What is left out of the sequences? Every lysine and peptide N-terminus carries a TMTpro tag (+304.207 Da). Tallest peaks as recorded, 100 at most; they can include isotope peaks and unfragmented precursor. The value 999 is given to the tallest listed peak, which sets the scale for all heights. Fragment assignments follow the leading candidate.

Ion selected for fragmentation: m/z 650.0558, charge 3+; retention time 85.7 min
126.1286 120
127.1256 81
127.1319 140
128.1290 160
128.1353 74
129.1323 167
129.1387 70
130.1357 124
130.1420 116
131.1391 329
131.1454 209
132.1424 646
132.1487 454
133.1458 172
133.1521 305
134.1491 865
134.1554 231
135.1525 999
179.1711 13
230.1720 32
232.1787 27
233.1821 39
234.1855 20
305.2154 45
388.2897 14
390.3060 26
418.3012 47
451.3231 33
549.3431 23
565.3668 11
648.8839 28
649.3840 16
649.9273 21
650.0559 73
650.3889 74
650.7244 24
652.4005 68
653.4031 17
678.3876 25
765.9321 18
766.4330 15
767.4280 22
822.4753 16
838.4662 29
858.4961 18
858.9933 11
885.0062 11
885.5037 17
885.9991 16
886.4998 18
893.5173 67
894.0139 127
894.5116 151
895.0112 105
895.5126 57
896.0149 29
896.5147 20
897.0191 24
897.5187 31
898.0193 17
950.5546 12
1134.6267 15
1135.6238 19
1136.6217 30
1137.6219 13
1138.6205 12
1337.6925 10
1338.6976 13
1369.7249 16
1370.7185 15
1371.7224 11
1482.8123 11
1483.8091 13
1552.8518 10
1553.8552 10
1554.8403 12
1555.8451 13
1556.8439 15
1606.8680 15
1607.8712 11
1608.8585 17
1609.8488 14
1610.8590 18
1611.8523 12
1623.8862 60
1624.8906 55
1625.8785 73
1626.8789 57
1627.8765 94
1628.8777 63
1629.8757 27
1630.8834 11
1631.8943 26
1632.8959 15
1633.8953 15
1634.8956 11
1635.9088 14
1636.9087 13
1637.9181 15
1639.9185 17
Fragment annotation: 451.3231 = y1 +K | 565.3668 = y2 +N | 652.4005 = y3 +S | 767.4280 = y4 +D | 838.4662 = y5 +A | 765.9321 = y8++ +MEK | 418.3012 = b1 +I | 549.3431 = b2 +M | 678.3876 = b3 +E | 390.3060 = a1 | 650.0559 = precursor+++ | 305.2154 = intact tag | 126.1286 = reporter | 127.1256 = reporter | 127.1319 = reporter | 128.1290 = reporter | 128.1353 = reporter | 129.1323 = reporter | 129.1387 = reporter | 130.1357 = reporter | 130.1420 = reporter | 131.1391 = reporter | 131.1454 = reporter | 132.1424 = reporter | 132.1487 = reporter | 133.1458 = reporter | 133.1521 = reporter | 134.1491 = reporter | 134.1554 = reporter | 135.1525 = reporter | 650.3889 = precursor+++ 13C | 650.7244 = precursor+++ 13C2 | 653.4031 = y3 13C | 766.4330 = y8++ 13C
Putative peptide: IMEKADSNK [99%]
Theoretical neutral mass: 1947.1281 Da
Error: +9.0 ppm
Matched intensity: 76%
Backbone bonds with an ion: 8 of 8
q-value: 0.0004
Protein match: Synaptosomal-associated protein 25 (Snap25, P60879)
Position in protein: 181-189

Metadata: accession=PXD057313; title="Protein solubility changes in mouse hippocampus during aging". Sample origin: Mus musculus. Conditions of this sample: run type: fraction series; material: hippocampus; fraction: 7. Proteolysis: trypsin. Fragment spectra were generated by HCD and measured on Orbitrap Exploris 480.